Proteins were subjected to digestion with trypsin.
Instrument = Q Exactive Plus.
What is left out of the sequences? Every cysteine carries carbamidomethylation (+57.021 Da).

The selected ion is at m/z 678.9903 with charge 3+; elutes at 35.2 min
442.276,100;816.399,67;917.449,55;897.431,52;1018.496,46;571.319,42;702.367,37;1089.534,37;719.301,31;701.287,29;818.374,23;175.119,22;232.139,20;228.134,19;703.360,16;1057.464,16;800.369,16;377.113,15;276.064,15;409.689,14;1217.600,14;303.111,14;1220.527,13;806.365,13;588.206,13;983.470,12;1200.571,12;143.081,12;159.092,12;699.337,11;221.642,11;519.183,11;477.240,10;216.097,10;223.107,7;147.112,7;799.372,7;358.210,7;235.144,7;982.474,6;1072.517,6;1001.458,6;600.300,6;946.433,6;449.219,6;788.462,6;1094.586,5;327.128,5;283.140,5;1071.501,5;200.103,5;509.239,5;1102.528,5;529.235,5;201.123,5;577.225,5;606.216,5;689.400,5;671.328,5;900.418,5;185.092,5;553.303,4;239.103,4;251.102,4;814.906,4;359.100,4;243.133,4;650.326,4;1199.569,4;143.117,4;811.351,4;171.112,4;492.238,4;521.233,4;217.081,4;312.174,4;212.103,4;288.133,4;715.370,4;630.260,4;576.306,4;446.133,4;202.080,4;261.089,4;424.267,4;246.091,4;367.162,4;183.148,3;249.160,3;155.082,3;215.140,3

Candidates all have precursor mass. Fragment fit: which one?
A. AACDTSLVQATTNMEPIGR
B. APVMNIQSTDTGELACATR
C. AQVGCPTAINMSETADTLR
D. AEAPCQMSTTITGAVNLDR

Chosen: A (AACDTSLVQATTNMEPIGR). Per candidate, the matched b and y ions number 20 for A, 2 for B, 3 for C and 2 for D.

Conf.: 99%
What each peak is:
442.276 y4+
816.399 y7+
917.449 y8+
1018.496 y9+
571.319 y5+
702.367 y6+
1089.534 y10+
719.301 b7+
701.287 b7-H2O+
818.374 b8+
175.119 y1+
232.139 y2+
228.134 internal-VQ
800.369 b8-H2O+
377.113 internal-CDT
276.064 internal-CD
1217.600 y11+
303.111 b3+
588.206 b6-H2O+
1200.571 y11-NH3+
143.081 b2+
221.642 y4++
519.183 b5+
216.097 internal-TN
799.372 y7-NH3+
982.474 y18++
1072.517 y10-NH3+
1001.458 y9-NH3+
600.300 y11-H2O++
946.433 b9+
200.103 internal-QA
201.123 internal-SL
606.216 b6+
900.418 y8-NH3+
553.303 y5-H2O+
359.100 internal-CDT-H2O
650.326 y12-NH3++
1199.569 y11-H2O+
143.117 internal-IG-CO
171.112 internal-IG
217.081 internal-DT
715.370 y13++
261.089 internal-ME
424.267 y4-H2O+
246.091 internal-NM